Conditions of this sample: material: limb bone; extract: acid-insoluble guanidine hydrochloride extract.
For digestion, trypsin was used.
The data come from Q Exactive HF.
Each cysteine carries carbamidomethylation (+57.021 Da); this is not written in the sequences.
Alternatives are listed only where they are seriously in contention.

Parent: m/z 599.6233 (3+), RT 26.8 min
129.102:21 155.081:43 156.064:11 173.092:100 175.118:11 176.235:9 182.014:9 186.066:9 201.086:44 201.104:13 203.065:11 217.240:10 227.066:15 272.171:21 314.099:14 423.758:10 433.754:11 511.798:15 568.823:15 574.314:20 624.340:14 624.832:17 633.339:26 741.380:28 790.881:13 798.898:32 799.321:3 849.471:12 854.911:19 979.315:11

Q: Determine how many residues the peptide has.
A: It has 15 residues.

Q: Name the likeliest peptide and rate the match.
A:
1. AEDSEENGVFKYRPR [0.99]

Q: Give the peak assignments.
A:
* 175.118 = y1
* 272.171 = y2
* 433.754 = y6^2
* 511.798 = y8^2
* 568.823 = y9^2
* 633.339 = y10^2
* 741.380 = y12^2
* 798.898 = y13^2
* 201.086 = b2
* 574.314 = y4-NH3
* 849.471 = y6-NH3
* 624.340 = y10-H2O^2
* 624.832 = y10-NH3^2
* 854.911 = y14-NH3^2
* 173.092 = a2
* 203.065 = internal-DS

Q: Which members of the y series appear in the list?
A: y1, y2, y6, y8, y9, y10, y12 and y13.

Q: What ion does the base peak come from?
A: The annotation at m/z 173.092 is a2, which stands for the first 2 residues (AE), charge 1+, minus CO.